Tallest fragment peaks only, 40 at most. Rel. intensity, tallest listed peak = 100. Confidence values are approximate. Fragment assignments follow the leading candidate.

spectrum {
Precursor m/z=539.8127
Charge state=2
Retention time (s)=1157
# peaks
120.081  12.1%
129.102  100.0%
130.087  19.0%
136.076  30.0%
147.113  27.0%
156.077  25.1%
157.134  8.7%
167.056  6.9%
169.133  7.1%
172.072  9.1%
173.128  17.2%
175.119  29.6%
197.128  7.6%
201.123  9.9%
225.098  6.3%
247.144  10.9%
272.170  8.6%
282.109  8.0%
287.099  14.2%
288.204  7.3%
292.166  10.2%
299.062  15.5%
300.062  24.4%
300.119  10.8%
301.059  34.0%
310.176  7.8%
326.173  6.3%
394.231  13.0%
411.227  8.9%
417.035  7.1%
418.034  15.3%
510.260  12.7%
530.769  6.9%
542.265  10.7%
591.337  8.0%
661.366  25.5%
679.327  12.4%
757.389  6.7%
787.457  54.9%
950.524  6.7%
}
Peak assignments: 129.10 [y1-H2O]; 130.09 [y1-NH3]; 136.08 [Y immonium]; 147.11 [y1]; 292.17 [b2]; 326.17 [int PVE]; 394.23 [y7++]; 591.34 [y5]; 787.46 [y7]; 950.52 [y8]
Possible identities:
1) KYPVETTLK, probability 99%
Modifications: none | Theoretical neutral mass: 1077.6070 Da | Error: +3.6 ppm | Cleavages seen: 4 of 8 | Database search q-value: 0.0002 | Source protein: Biorientation of chromosomes in cell division protein 1-like 1 (BOD1L1, Q8NFC6) | Protein's organism: Homo sapiens | Neutral mass: 1077.611 Da | Order not shown by the fragments: P3-V4, E5-L8

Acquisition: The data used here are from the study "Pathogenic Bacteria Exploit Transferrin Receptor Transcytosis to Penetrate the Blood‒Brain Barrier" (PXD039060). The sample comes from Homo sapiens. Bacteria cross-linked to magnetic beads infected HBMECs (4 h); cells lysed by needle, bacteria-containing vesicles isolated magnetically, boiled in SDS buffer, SDS-PAGE; LC-MS/MS on Q Exactive HF, Proteome Discoverer. Recorded for this sample: strain: HBMEC (human brain microvascular endothelial cells). The peptides come from proteins digested with trypsin. Fragmentation by HCD; spectra measured on Q Exactive HF.